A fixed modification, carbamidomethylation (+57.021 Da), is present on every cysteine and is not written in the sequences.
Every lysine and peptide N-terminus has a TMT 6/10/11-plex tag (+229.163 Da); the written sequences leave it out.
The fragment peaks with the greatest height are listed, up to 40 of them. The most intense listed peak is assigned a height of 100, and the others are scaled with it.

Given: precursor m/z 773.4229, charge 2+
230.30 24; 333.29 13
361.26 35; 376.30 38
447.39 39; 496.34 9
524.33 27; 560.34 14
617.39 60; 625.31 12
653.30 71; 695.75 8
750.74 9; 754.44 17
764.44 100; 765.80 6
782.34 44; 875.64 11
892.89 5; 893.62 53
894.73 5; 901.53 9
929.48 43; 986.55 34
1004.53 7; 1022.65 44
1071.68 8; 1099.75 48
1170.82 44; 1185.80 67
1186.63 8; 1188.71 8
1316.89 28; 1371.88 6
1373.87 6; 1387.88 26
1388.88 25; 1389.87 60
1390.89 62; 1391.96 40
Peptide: MYEEFGLAK
How sure: near certain, 99%
Competing matches: none
Modifications: only the fixed ones
Formula: C66[13C]8H114N12[15N]2O19S
Calculated mass: 1544.8314 Da
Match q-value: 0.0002
Precursor neutral mass: 1544.831 Da
Residues whose order the peaks leave open: none
Explained peaks: {"333.29": "a1", "361.26": "b1", "376.30": "y1", "447.39": "y2", "496.34": "a2", "524.33": "b2", "560.34": "y3", "617.39": "y4", "625.31": "a3", "653.30": "b3", "754.44": "a4", "782.34": "b4", "875.64": "y6-H2O", "893.62": "y6", "894.73": "y6 isotope", "901.53": "a5", "929.48": "b5", "986.55": "b6", "1004.53": "y7-H2O", "1022.65": "y7", "1071.68": "a7", "1099.75": "b7", "1170.82": "b8", "1185.80": "y8", "1186.63": "y8 isotope"}

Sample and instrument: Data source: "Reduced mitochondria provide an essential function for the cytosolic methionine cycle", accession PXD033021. Taxonomy: Paratrimastix pyriformis. Experimental condition: material: cells; tmt channels: differential centrifugation subcellular fractions (LOPIT). Digestion protease: trypsin. Data were collected with CID fragmentation on Orbitrap Fusion. Expect fragment mass errors of up to 0.5 m/z.